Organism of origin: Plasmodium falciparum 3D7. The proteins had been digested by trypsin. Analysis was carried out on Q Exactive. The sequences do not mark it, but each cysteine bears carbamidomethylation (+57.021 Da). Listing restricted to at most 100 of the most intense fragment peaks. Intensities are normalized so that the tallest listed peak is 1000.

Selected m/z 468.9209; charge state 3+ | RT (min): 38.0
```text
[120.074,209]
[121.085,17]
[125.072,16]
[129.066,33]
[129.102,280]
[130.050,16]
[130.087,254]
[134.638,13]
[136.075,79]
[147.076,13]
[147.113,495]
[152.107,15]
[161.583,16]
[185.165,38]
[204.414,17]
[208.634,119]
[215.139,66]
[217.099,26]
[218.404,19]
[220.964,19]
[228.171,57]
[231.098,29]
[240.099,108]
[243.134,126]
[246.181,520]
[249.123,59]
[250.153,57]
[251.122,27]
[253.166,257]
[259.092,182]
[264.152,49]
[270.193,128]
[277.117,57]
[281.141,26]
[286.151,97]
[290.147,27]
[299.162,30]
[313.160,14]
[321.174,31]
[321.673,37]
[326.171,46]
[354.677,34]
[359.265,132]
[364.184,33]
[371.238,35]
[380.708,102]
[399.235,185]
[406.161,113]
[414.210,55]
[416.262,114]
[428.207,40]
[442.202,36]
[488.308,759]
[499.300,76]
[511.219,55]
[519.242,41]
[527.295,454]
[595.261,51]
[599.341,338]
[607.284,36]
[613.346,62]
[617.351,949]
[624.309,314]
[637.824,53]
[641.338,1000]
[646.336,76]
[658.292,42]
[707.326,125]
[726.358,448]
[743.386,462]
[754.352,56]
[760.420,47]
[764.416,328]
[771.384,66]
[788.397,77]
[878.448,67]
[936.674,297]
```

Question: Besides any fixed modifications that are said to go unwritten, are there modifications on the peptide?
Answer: No.

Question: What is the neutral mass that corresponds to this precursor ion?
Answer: Take the m/z, subtract 1.00728, multiply what remains by 3, and you get 1403.741 Da.

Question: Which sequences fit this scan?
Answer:
1) IREQNFEEIVK: 99%

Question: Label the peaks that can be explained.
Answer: y1-H2O 129.102, y1-NH3 130.087, y1 147.113, int. EI-CO 215.139, y2-H2O 228.171, int. EE-CO 231.098, int. EI 243.134, y2 246.181, int. FE-CO 249.123, b2-NH3 253.166, int. EE 259.092, b4²⁺ 264.152, b2 270.193, int. FE 277.117, int. RE 286.151, b5²⁺ 321.174, y3 359.265, a3 371.238, b3 399.235, int. FEE 406.161, int. REQ 414.210, y4 488.308, a4 499.300, int. FEEI 519.242, b4 527.295, y5-H2O 599.341, a5 613.346, y5 617.351, b5-NH3 624.309, y10-NH3²⁺ 637.824, b5 641.338, y10²⁺ 646.336, y6 764.416, b6-NH3 771.384

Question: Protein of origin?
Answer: Signal peptidase complex subunit 2 (SPC25, Q9NFA0), residues 36 to 46.

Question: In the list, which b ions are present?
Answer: b2, b3, b4 and b5.